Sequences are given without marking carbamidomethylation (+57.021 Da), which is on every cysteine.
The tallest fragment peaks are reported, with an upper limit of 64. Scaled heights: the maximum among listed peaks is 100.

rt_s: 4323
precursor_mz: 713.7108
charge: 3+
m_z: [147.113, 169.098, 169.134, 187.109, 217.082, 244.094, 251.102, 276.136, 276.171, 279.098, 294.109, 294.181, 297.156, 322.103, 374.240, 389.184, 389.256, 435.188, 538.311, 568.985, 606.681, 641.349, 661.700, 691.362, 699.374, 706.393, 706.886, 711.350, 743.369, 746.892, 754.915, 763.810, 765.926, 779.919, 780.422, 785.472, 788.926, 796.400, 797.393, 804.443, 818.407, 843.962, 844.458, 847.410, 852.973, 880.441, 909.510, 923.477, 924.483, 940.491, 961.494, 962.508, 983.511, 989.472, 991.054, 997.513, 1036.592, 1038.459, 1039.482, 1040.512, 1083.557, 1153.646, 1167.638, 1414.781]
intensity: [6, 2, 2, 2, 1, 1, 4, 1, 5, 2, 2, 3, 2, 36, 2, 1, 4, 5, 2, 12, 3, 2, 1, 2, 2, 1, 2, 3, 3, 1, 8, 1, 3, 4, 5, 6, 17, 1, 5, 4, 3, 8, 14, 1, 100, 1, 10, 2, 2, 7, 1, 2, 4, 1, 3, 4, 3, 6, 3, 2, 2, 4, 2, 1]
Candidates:
1. (+43.01)-DYLPVGQRMPGTRFIAFK - secure, 99%
Modifications: carbamylation on the N-terminus
Formula: C98H151N27O25S
Bonds covered: 9 of 17
Species: Homo sapiens
Measured neutral mass: 2138.111 Da
What each peak is: 147.113 -> y1, 276.171 -> y2-H2O, 294.109 -> a2, 294.181 -> y2, 322.103 -> b2, 435.188 -> b3, 538.311 -> internal PVGQR, 568.985 -> y15+++, 606.681 -> y16+++, 754.915 -> y13++, 804.443 -> y14++, 843.962 -> y15-H2O++, 844.458 -> y15-NH3++, 852.973 -> y15++, 909.510 -> y16++, 923.477 -> b16++, 991.054 -> y17++, 1036.592 -> y9, 1167.638 -> y10

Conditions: The sample was taken from Homo sapiens. Experimental condition: strain: U2OS; treatment: hydroxyurea; time: 2 h; extract: His10-SUMO-2 conjugate purification (denaturing). Peptides were produced with trypsin as the protease. The spectra were recorded with HCD fragmentation.